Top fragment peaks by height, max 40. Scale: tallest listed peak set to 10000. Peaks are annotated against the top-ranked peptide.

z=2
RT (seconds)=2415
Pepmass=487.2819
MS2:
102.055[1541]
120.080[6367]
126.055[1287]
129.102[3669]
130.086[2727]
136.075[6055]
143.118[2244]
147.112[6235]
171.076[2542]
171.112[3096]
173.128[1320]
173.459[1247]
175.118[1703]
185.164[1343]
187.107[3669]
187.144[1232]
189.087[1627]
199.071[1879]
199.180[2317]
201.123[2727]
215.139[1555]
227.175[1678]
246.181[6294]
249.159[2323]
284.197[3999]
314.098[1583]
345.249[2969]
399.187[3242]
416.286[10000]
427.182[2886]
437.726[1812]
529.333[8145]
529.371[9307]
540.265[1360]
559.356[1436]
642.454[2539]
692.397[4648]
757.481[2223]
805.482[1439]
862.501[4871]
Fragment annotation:
  147.112 y(1)
  246.181 y(2)
  345.249 y(3)
  416.286 y(4)
  529.371 y(5)
  642.454 y(6)
  757.481 y(7)
  129.102 y(1)-18
  130.086 y(1)-17
  199.071 b(2)-18
  314.098 b(3)-18
  427.182 b(4)-18
  540.265 b(5)-18
  102.055 a(1)
  189.087 a(2)
  143.118 internal-AV-28
  171.112 internal-AV
  199.180 internal-LL-28
  227.175 internal-LL
  284.197 internal-LAV
Sequences that fit:
  ESDLLAVVK, probability 0.99
Modifications: none
Calculated mass: 972.5492 Da
Precursor error: +0.1 ppm
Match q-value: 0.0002
Precursor neutral mass: 972.549 Da
Order not shown by the fragments: E1-S2

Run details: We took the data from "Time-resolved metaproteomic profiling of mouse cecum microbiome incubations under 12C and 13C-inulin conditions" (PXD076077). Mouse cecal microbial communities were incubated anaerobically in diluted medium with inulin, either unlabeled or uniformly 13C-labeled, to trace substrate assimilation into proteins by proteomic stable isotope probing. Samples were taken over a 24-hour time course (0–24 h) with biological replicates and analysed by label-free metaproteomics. Cleaved with trypsin. The instrument was Orbitrap Fusion, and the fragmentation method was HCD.